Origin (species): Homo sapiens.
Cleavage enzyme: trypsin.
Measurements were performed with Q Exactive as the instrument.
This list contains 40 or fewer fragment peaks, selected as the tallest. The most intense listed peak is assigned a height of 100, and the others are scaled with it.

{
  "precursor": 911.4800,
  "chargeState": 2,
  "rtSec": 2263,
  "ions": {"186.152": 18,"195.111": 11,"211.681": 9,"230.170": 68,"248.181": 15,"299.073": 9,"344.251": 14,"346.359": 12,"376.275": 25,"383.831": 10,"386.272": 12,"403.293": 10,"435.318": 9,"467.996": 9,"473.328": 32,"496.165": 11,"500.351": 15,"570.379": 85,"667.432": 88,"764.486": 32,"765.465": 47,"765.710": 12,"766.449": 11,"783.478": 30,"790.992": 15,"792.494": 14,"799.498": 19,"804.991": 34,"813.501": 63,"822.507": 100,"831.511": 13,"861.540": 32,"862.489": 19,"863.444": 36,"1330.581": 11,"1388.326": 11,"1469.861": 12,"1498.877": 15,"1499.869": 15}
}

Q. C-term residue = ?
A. Lysine (K).

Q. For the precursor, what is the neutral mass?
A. By the relation M = (m/z − 1.00728) × 2, M is 1820.945 Da.

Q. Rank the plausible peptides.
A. (tmt)-RRT(ph)AS(ph)PPPPPK(tmt)
Estimated probability: 99%
Other contenders: none in contention

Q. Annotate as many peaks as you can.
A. 230.170: whole tag; 376.275: y(1); 386.272: b(1); 473.328: y(2); 570.379: y(3); 667.432: y(4); 764.486: y(5); 861.540: y(6); 862.489: p-H3PO4++; 863.444: b(5)-H3PO4

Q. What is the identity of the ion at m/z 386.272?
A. The signal at m/z 386.272 is annotated b(1): the first residue (R), charge 1+.

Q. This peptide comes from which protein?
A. Serine/arginine repetitive matrix protein 1 (SRRM1, Q8IYB3), residues 612 to 622.

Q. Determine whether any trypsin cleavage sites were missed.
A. 2, namely after R1 and R2.